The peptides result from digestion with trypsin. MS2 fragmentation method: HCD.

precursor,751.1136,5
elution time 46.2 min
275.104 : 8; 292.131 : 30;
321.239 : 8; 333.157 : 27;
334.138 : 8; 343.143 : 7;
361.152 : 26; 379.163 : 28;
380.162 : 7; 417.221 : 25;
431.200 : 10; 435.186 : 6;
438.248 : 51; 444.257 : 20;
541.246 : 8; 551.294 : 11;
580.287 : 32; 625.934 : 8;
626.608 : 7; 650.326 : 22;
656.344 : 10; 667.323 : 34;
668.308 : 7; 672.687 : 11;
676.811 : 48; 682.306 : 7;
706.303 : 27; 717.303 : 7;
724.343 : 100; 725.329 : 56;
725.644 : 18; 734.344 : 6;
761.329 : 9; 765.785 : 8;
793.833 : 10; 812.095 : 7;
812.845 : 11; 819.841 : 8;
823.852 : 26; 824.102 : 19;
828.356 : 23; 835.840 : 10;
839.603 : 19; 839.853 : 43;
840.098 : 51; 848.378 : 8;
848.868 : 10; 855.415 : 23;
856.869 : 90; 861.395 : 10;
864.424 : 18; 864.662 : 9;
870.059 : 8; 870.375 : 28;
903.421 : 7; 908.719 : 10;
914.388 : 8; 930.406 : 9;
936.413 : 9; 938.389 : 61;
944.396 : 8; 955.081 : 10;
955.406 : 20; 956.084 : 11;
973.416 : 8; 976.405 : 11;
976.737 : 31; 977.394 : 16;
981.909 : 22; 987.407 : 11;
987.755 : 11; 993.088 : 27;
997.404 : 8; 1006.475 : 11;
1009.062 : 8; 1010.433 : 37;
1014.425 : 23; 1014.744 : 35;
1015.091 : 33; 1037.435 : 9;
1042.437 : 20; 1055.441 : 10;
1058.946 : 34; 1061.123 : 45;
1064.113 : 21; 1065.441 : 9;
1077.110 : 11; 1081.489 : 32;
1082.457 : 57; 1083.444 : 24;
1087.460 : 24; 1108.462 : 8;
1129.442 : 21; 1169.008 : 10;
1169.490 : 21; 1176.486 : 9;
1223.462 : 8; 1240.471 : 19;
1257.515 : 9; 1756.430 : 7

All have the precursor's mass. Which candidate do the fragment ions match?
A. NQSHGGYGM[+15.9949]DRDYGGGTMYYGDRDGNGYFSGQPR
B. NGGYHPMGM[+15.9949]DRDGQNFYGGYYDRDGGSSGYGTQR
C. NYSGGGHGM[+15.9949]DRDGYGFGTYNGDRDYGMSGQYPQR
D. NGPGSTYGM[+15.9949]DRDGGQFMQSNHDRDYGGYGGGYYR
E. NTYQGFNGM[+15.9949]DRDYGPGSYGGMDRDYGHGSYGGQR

Answer: E (NTYQGFNGM[+15.9949]DRDYGPGSYGGMDRDYGHGSYGGQR).

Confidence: very high, 99%
Ions assigned: int YQ 292.131 | int QGF 333.157 | b3-H2O 361.152 | b3 379.163 | y4 417.221 | y8++ 431.200 | y10++ 541.246 | y5 580.287 | y17+++ 625.934 | y6 667.323 | y12-NH3++ 668.308 | y12++ 676.811 | y20+++ 706.303 | y7 724.343 | y13-H2O++ 725.329 | y15-NH3++ 819.841 | y15++ 828.356 | y16++ 856.869 | y8 861.395 | y17++ 938.389 | y18-NH3++ 973.416 | y27+++ 976.405 | y27+++ isotope 976.737 | y18++ 981.909 | y19++ 1010.433 | y28+++ 1014.425 | y20++ 1058.946 | y10 1081.489 | y30+++ 1082.457 | y21++ 1087.460 | y22++ 1169.008